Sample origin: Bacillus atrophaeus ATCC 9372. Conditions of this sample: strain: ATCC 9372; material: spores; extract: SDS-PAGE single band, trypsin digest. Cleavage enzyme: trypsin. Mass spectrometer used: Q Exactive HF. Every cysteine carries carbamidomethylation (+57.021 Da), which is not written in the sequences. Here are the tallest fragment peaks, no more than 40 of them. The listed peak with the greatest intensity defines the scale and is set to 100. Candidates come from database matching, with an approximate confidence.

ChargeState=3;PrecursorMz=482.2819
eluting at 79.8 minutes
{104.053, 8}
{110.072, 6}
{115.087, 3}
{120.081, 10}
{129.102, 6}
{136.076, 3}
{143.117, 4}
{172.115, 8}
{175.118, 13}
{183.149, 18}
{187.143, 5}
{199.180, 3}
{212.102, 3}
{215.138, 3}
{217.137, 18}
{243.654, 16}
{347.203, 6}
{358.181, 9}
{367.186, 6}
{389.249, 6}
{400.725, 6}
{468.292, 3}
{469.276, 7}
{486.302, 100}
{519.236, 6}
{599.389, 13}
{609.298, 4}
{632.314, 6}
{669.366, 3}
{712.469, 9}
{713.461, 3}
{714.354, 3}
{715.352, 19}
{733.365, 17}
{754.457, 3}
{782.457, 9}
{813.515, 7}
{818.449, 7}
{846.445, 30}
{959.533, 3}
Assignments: 175.12 -> y1 +R | 389.25 -> y3 +TL | 486.30 -> y4 +P | 243.65 -> y4(2+) | 599.39 -> y5 +I | 712.47 -> y6 +L | 813.52 -> y7 +T | 519.24 -> b4 | 632.31 -> b5 +L | 733.37 -> b6 +T | 367.19 -> b6(2+) | 846.45 -> b7 +L | 959.53 -> b8 +I | 468.29 -> y4-18 | 469.28 -> y4-17 | 669.37 -> b6-64 | 715.35 -> b6-18 | 358.18 -> b6-18(2+) | 818.45 -> a7 | 187.14 -> int. LT-28 | 215.14 -> int. LT | 104.05 -> imm M
Suggested sequence: M[+15.9949]RQSLTLIPTLR - very high, 99%
PTMs: oxidation on M1; Error: +0.5 ppm; Explained intensity: 72%; Bond coverage: 7 of 11; Protein match: Proline--tRNA ligase (proS, A0ABN3Z888); Location: 1-12; Residues the ladder does not order: M1-S4, T10-L11